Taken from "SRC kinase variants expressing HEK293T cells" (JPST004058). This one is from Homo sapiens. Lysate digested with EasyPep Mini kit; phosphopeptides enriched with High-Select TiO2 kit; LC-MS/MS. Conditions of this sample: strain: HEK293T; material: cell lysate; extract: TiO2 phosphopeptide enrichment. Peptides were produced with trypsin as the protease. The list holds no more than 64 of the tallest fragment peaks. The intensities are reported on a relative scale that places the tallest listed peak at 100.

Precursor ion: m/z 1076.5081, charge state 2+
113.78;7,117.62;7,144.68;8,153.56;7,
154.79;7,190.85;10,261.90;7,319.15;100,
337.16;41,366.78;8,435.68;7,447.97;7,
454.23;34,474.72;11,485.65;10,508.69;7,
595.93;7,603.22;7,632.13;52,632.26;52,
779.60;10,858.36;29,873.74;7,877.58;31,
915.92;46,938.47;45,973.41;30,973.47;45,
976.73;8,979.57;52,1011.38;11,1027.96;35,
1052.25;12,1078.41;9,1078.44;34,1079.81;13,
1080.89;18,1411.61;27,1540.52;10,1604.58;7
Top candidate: HAQPPPIPVQNDPELY[+79.9663]EK
Reliability: uncertain, 60%
Could also be: none of these (uncertain, 40%)
Marked peaks:
m/z 319.15: b3-H2O
m/z 337.16: b3
m/z 632.26: y4
m/z 858.36: y6
m/z 1411.61: y11